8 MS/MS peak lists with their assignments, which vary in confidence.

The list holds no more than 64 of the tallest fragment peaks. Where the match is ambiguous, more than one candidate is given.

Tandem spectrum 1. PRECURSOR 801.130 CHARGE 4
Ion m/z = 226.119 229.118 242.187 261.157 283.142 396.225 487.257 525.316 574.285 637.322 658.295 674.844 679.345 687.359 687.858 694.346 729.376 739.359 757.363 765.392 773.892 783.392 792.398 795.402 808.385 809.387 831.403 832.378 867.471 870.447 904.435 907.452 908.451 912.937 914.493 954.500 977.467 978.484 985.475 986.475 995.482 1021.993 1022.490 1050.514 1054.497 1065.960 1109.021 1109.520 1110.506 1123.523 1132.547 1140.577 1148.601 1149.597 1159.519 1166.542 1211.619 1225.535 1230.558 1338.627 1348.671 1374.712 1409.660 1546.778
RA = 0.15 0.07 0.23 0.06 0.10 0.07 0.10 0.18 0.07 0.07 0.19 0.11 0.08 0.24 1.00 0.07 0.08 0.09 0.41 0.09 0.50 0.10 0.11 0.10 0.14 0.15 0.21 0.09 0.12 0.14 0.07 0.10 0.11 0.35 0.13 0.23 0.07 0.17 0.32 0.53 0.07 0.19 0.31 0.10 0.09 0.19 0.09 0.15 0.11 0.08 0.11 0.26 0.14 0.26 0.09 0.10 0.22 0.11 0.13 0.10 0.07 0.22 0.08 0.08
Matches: {"YQHTGAVLDC[+71.0371]AFYDPTHAWSGGLDHQLK": "good, 90%"}
Peak annotations:
ion	m/z
internal-LD	229.118
y2-H2O	242.187
y4	525.316
b6	658.295
y12^2+	674.844
b7-H2O	739.359
b7	757.363
y14^2+	773.892
y15^2+	831.403
y8	867.471
b8	870.447
y16^2+	912.937
y9	954.500
y17-H2O^2+	977.467
b9	985.475
y17^2+	986.475
y18^2+	1021.993
y18^2+ isotope	1022.490
y19^2+	1109.021
y19^2+ isotope	1109.520
y10	1140.577
b10	1159.519
y11	1211.619
b11	1230.558
y12	1348.671
y14	1546.778

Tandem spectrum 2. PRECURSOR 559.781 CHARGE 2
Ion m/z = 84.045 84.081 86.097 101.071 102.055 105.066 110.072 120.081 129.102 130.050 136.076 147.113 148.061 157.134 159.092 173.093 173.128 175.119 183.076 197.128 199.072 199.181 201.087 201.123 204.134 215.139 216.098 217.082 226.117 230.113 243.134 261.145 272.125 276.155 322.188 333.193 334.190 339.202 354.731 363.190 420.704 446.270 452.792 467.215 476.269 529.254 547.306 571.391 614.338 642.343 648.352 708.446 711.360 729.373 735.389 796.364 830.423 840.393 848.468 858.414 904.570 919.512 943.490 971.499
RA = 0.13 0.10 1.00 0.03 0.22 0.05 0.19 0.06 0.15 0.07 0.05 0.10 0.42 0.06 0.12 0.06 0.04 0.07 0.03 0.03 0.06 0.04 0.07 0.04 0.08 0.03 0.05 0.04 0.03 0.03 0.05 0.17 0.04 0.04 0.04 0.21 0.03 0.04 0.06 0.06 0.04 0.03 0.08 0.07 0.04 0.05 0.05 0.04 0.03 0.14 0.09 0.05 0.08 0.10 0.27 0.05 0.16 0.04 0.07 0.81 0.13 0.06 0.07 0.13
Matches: {"RPC[+71.0371]TLSELE": "fair, 70%"}
Peak annotations:
ion	m/z
imm(E-H2O)	84.045
imm(L/I)	86.097
imm(E)	102.055
y1-H2O	130.050
y1	148.061
internal-LS-CO	173.128
internal-TL-H2O	197.128
internal-SE-H2O	199.072
internal-LS	201.123
internal-TL	215.139
internal-SE	217.082
y2-H2O	243.134
y2	261.145
b7-H2O^2+	420.704
b4	529.254
b5	642.343
b6-H2O	711.360
b6	729.373
a7	830.423
b7	858.414
b8	971.499

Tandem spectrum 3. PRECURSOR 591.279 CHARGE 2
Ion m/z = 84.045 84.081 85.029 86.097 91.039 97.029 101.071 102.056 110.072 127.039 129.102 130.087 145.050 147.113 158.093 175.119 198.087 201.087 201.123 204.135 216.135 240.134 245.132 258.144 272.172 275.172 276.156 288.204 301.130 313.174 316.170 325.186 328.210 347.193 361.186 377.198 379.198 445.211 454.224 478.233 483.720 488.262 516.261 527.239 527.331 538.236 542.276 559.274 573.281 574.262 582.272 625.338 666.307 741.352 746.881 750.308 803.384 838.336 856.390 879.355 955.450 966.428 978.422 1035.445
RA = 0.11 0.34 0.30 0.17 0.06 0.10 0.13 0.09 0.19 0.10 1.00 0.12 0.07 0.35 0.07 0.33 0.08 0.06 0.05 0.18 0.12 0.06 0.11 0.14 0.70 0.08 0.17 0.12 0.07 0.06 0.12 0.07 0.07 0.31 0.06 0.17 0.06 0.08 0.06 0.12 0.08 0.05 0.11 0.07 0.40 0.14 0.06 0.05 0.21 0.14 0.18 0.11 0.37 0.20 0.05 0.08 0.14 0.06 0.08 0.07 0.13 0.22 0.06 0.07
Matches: {"SKYHPDEVGK with a sodium ion in place of a proton (+21.982 Da) (unlocalised)": "good, 90%"}
Peak annotations:
ion	m/z
imm(K-NH3)	84.081
imm(H)	110.072
y1-H2O	129.102
y1-NH3	130.087
y1	147.113
y2	204.135
b2	216.135
b3-H2O	361.186
b3	379.198
y4	454.224
y8^2+	483.720
a4	488.262
b4	516.261
parent-H2O^2+	582.272
y6	666.307
b7	879.355
y8	966.428
b8	978.422
b9	1035.445

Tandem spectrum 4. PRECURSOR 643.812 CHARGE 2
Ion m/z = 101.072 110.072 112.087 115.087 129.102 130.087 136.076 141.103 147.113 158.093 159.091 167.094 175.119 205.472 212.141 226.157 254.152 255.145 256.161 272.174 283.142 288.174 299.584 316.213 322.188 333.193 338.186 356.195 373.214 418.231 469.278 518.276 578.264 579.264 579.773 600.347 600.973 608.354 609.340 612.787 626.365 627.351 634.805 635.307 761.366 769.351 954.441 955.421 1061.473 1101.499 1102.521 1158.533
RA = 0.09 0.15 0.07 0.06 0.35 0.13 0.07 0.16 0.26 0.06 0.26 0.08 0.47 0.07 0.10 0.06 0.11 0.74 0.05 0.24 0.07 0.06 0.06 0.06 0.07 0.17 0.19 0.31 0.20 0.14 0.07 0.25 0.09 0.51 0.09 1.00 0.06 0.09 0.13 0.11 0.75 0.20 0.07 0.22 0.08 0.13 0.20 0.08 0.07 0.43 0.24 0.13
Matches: {"KPNE[+57.0215]GADGQWK": "fair, 65%", "KPNEGAD[+57.0215]GQWK": "speculative, 10%"}
Too few site-determining ions to place the modification firmly.
Peak annotations, taking the likeliest candidate:
ion	m/z
imm(Q)	101.072
y1-H2O	129.102
y1-NH3	130.087
y1	147.113
imm(W)	159.091
b2	226.157
b5-H2O^2+	283.142
b3-H2O	322.188
y2	333.193
y4	518.276
y10^2+	579.773
parent-H2O^2+	634.805
parent-NH3^2+	635.307
y7	761.366
b7	769.351
b9	954.441
y9	1061.473
y10	1158.533

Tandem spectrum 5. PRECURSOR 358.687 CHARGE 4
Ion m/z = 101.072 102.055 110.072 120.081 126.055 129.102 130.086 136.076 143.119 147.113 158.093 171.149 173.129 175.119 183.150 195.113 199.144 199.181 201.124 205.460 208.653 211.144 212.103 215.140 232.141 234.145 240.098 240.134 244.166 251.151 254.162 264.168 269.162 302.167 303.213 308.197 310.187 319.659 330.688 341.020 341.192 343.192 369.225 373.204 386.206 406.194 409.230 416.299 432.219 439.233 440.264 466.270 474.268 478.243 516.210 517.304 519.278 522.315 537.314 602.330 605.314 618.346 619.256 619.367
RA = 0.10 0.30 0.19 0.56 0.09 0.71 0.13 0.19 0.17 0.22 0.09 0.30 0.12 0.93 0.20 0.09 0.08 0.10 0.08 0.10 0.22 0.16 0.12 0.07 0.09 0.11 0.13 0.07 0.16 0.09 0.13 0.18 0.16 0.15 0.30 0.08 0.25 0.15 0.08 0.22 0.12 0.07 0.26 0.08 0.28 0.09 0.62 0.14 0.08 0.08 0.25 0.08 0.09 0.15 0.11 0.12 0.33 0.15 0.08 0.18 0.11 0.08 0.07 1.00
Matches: {"QEFE[-18.0106]KQDELKR": "speculative, 25%", "QE[-18.0106]FEKQDELKR": "speculative, 25%", "QEFEKQDE[-18.0106]LKR": "speculative, 25%", "QEFEKQD[-18.0106]ELKR": "speculative, 10%"}
Too few site-determining ions to place the modification firmly.
Peak annotations, taking the likeliest candidate:
ion	m/z
a1	101.072
imm(E)	102.055
imm(F)	120.081
y1-NH3	158.093
y1	175.119
y3^2+	208.653
b2-H2O	240.098
y4-H2O^2+	264.168
y2	303.213
y5^2+	330.688
y8^3+	343.192
y6-NH3^2+	386.206
y3	416.299
b4	516.210

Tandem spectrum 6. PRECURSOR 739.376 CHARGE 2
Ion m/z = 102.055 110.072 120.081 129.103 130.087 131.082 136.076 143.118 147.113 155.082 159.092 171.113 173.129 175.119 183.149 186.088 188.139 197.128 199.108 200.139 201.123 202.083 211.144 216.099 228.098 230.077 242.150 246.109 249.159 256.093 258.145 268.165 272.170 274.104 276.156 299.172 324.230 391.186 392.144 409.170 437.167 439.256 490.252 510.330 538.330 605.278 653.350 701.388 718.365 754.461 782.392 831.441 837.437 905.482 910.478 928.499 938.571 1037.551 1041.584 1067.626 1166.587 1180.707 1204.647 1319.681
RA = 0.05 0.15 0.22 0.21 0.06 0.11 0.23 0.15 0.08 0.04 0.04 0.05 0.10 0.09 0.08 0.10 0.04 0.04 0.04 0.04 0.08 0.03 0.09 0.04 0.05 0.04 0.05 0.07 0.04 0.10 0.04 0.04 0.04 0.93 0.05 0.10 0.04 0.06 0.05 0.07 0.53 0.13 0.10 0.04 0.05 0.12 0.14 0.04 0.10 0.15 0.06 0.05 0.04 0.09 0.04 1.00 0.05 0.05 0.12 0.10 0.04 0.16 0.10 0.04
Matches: {"[+57.0215]-TDYIPLLDVDEK": "fair, 80%", "TD[+57.0215]YIPLLDVDEK": "speculative, 10%"}
Too few site-determining ions to place the modification firmly.
Peak annotations, taking the likeliest candidate:
ion	m/z
imm(E)	102.055
y1-H2O	129.103
y1-NH3	130.087
a1	131.082
imm(Y)	136.076
y1	147.113
internal-IP-CO	183.149
internal-IP	211.144
a2	246.109
b2-H2O	256.093
y2-H2O	258.145
b2	274.104
y2	276.156
internal-IPL	324.230
y3	391.186
a3	409.170
b3	437.167
internal-PLLD	439.256
y4	490.252
y5	605.278
internal-PLLDVD	653.350
y6	718.365
y7	831.441
y8	928.499
y9	1041.584
y10	1204.647
y11	1319.681

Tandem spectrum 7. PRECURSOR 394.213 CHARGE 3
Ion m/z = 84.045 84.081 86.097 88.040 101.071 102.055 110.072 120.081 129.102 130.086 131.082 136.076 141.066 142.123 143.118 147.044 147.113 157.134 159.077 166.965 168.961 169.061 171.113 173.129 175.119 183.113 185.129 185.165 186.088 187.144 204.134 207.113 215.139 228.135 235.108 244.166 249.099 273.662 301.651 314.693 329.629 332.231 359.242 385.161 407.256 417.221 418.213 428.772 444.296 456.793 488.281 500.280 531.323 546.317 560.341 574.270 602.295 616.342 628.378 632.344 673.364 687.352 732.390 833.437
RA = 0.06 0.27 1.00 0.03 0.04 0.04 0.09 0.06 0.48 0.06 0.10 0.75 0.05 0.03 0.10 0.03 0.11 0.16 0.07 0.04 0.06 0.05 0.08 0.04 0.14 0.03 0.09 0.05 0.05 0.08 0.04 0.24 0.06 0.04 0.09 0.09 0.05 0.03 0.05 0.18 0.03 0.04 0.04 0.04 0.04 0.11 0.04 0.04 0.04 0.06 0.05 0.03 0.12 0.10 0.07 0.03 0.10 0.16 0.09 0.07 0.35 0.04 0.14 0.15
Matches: {"YALTGDEVK[+57.0215]K": "tentative, 60%", "YALTGDE[+57.0215]VKK": "speculative, 10%"}
Too few site-determining ions to place the modification firmly.
Peak annotations, taking the likeliest candidate:
ion	m/z
imm(E-H2O)	84.045
imm(K-NH3)	84.081
imm(L/I)	86.097
imm(D)	88.040
imm(E)	102.055
y1-H2O	129.102
y1-NH3	130.086
imm(Y)	136.076
y1	147.113
a2	207.113
b2	235.108
y2	332.231
y7^2+	417.221
y9-H2O^2+	500.280
y4	560.341
y6	732.390
y7	833.437

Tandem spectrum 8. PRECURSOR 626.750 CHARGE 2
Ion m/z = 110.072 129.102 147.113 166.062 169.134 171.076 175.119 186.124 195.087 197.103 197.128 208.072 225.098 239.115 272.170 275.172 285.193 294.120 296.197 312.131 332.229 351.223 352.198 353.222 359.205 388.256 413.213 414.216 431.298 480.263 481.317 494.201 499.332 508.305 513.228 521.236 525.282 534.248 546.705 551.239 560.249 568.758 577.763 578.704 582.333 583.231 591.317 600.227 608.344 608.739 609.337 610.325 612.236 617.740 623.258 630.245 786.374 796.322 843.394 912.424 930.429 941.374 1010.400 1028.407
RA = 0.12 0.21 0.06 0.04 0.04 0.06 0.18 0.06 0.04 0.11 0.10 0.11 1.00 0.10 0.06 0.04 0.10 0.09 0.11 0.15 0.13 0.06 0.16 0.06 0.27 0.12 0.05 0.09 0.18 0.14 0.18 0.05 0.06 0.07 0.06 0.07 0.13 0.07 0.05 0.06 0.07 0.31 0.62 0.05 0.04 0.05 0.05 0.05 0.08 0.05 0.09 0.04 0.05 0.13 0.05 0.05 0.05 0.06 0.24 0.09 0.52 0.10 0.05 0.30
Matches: {"SHSGSSSPS[+79.9663]PSR": "firm, 98%"}
Peak annotations:
ion	m/z
imm(H)	110.072
y1	175.119
a2	197.103
b2	225.098
b3-H2O	294.120
b3	312.131
y3	359.205
y5-H3PO4	525.282
y11-H3PO4^2+	534.248
parent-H3PO4^2+	577.763
y11^2+	583.231
b7-H2O	612.236
y5	623.258
b7	630.245
y8-H3PO4	786.374
b9-H3PO4	796.322
y9-H3PO4	843.394
y10-H3PO4	930.429
y9	941.374
y10-H2O	1010.400
y10	1028.407

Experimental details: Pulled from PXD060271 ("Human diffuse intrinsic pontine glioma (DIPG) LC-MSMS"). Organism(s): Homo sapiens. Sample conditions: material: cells; extract: anti-Flag immunoprecipitation. Enzyme: trypsin. Data were collected with HCD fragmentation on Q Exactive HF.